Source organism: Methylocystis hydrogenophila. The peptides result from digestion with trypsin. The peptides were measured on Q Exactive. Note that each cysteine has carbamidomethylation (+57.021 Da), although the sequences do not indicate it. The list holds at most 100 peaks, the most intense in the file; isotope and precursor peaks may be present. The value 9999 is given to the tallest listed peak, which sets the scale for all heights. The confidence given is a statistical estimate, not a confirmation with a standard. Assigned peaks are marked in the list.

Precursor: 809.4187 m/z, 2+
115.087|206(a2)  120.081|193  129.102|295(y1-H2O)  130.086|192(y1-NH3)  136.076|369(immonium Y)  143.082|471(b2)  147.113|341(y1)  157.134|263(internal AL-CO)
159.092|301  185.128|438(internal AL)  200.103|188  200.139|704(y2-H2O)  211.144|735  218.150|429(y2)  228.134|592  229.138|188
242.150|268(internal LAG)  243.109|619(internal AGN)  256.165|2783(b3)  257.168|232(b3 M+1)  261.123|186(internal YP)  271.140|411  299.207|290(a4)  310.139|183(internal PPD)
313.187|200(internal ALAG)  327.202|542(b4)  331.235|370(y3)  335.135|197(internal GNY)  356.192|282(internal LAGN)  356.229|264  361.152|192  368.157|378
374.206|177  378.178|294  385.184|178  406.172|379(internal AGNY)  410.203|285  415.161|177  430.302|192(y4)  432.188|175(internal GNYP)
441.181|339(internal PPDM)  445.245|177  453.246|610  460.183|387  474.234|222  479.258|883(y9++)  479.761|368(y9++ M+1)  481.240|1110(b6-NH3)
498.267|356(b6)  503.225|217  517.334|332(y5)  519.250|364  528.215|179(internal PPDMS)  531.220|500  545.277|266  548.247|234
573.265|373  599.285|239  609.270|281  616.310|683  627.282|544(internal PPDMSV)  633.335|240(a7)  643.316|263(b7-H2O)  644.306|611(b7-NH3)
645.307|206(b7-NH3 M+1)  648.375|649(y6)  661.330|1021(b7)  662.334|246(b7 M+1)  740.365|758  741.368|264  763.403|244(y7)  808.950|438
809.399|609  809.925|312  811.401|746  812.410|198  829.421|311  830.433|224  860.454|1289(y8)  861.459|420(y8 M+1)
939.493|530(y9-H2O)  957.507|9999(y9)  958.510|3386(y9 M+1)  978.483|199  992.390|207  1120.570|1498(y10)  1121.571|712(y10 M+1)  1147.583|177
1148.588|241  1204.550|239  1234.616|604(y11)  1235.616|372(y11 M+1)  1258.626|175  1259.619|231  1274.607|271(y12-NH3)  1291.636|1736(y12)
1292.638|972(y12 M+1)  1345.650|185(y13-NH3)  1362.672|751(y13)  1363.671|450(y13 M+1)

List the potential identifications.
AALAGNYPPDMSVLAK [99%]